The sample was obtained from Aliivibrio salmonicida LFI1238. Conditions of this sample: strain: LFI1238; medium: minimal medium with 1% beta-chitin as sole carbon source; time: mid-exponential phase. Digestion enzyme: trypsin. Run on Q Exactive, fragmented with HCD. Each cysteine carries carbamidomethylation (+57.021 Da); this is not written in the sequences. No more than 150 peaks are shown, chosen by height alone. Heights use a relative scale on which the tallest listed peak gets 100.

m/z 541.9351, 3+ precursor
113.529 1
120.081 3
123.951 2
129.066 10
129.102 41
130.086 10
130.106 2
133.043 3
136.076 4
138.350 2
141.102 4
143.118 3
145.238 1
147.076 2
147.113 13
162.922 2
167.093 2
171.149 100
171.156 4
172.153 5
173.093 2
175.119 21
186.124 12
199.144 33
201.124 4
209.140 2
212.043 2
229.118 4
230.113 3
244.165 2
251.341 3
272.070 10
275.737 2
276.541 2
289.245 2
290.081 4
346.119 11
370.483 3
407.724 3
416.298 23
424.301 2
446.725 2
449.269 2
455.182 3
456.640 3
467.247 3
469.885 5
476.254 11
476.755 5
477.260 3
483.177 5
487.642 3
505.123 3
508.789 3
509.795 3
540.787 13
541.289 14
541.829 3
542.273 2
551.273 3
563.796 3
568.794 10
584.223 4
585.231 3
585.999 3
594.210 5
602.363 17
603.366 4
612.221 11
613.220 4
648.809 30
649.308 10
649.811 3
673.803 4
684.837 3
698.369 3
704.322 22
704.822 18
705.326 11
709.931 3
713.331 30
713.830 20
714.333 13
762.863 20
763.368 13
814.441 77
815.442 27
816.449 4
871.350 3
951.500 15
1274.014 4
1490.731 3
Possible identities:
  VVECGQHPDADKLR - secure
Modified residues: only the fixed ones
Calculated monoisotopic mass: 1622.7835 Da
Error: -0.0 ppm
Matched intensity: 69%
Backbone bonds with an ion: 9 of 13
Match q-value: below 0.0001
Source protein: Phenylalanine--tRNA ligase beta subunit (pheT, B6EN07)
Organism: Aliivibrio salmonicida
Precursor neutral mass: 1622.783 Da
Labelled peaks:
* 133.043 = C(cam) immonium
* 171.149 = a2
* 172.153 = a2 isotope
* 175.119 = y1
* 199.144 = b2
* 201.124 = internal-VE-CO
* 229.118 = internal-VE
* 272.070 = internal-EC-H2O
* 290.081 = internal-EC
* 346.119 = internal-CGQ
* 407.724 = y7 2+
* 416.298 = y3
* 467.247 = y8-H2O 2+
* 476.254 = y8 2+
* 476.755 = y8 2+ isotope
* 477.260 = y8 2+ 2nd isotope
* 483.177 = internal-CGQH
* 568.794 = y10 2+
* 602.363 = y5
* 603.366 = y5 isotope
* 648.809 = y11 2+
* 649.308 = y11 2+ isotope
* 649.811 = y11 2+ 2nd isotope
* 704.322 = y12-H2O 2+
* 704.822 = y12-H2O 2+ isotope
* 705.326 = y12-H2O 2+ 2nd isotope
* 713.331 = y12 2+
* 713.830 = y12 2+ isotope
* 714.333 = y12 2+ 2nd isotope
* 762.863 = y13 2+
* 763.368 = y13 2+ isotope
* 814.441 = y7
* 815.442 = y7 isotope
* 816.449 = y7 2nd isotope
* 951.500 = y8